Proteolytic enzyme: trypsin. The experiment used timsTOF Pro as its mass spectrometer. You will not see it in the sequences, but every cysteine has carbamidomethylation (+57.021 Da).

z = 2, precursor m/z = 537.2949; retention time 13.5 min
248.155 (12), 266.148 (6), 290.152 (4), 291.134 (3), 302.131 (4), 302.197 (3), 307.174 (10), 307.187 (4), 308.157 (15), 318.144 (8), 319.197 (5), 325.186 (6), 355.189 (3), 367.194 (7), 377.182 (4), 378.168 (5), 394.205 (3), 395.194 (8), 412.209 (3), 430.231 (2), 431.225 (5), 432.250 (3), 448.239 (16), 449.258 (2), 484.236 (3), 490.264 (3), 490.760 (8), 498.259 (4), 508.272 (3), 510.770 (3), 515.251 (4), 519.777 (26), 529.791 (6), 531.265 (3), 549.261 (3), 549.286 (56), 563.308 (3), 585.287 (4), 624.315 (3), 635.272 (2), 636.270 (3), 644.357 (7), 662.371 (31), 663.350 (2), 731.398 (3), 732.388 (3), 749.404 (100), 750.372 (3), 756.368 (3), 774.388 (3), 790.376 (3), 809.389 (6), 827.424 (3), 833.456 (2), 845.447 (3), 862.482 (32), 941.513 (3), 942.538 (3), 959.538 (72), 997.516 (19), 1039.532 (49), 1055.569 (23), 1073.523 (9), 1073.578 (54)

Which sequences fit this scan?
NPLSLTEATK
Probability: 99%
Could also be: n/a

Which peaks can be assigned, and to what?
y7 = 749.40, y9 = 959.54, y5 = 549.29, prec = 1073.58, y8 = 862.48, y6 = 662.37, y4 = 448.24, b3-NH3 = 308.16, b3-H2O = 307.17, b4-NH3 = 395.19, y6-H2O = 644.36, b3 = 325.19, y3 = 319.20, TEA internal = 302.13, y7-H2O = 731.40, b4-H2O = 394.21, b5-NH3 = 508.27, y4-H2O = 430.23

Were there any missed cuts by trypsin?
Zero.

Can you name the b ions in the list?
b3.